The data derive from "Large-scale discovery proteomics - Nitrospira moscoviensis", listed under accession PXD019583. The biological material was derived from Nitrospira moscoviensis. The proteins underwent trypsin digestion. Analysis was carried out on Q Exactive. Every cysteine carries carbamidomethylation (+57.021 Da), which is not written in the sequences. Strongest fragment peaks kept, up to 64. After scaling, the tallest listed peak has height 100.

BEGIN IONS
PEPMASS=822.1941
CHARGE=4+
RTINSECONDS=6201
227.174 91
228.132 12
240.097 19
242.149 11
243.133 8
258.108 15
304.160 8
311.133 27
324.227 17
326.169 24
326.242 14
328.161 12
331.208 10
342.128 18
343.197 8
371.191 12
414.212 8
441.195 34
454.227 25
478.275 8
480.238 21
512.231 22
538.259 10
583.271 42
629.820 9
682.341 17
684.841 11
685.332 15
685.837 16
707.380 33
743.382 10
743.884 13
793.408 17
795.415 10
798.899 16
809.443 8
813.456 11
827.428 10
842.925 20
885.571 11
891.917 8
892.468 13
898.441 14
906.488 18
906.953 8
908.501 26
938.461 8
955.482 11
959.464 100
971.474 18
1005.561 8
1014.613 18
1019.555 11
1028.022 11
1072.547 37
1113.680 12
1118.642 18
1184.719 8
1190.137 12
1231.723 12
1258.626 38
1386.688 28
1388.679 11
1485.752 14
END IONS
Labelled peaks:
  959.464 y8
  227.174 b2
  583.271 internal PDLQE
  1258.626 y10
  1072.547 y9
  707.380 y6
  1386.688 y11
  908.501 b8
  454.227 internal PDLQ
  326.169 internal PDL
  480.238 y8²⁺
  842.925 y14²⁺
  240.097 internal QE-H2O
  1118.642 b10
  971.474 y16²⁺
  324.227 internal PIL
  685.837 y11-NH3²⁺ M+1
  798.899 y13-NH3²⁺
  258.108 internal QE
  685.332 y11-NH3²⁺
  326.242 b3
  898.441 y15-NH3²⁺
  1485.752 y12
  743.884 y12²⁺ M+1
  228.132 internal QV
  328.161 internal QAQ
  371.191 internal LQE
  1231.723 b11
  684.841 y11-H2O²⁺
  242.149 internal LQ
  1028.022 y17²⁺
  743.382 y12²⁺
  331.208 y3
  629.820 y10²⁺
  414.212 internal VQW
  1005.561 b9
  478.275 y4
  906.953 y15²⁺
  243.133 internal IE
Shortlist:
  LIVPDLQEPILIEQAQVQWIHDQTFGVR 99%
PTMs: none | Intensity explained: 71% | Bonds covered: 17 of 27 | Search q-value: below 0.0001 | Organism: Nitrospira moscoviensis | Neutral mass: 3284.747 Da